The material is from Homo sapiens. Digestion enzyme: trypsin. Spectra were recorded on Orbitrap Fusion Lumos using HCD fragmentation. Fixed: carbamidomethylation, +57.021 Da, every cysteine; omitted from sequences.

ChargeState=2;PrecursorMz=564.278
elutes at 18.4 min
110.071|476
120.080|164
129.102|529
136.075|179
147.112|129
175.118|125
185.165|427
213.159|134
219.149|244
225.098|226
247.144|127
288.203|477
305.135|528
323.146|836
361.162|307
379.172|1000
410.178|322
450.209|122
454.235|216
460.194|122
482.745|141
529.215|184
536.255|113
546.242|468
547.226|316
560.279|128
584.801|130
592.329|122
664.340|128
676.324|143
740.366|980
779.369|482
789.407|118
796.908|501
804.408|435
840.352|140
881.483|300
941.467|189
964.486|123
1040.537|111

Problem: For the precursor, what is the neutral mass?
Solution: With 1.00728 as the proton mass, (m/z − 1.00728) × 2 = 1126.541 Da.

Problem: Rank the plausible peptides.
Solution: YGKDFNDIR, high

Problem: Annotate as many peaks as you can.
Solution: 120.080 = imm(F), 136.075 = imm(Y), 175.118 = y1, 288.203 = y2, 454.235 = y7++, 482.745 = y8++, 664.340 = y5, 779.369 = y6, 840.352 = b7, 964.486 = y8

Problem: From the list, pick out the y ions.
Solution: y1, y2, y5, y6, y7 and y8.

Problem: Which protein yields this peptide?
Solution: Metastasis-associated protein MTA2 (MTA2, O94776), residues 283 to 291 (other genes whose proteins hold it: 1).

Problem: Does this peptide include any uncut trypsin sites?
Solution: Yes: after K3 (1 in all).

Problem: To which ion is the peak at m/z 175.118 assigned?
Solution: Ion: y1. m/z: 175.118. Corresponds to the last residue (R), charge 1+.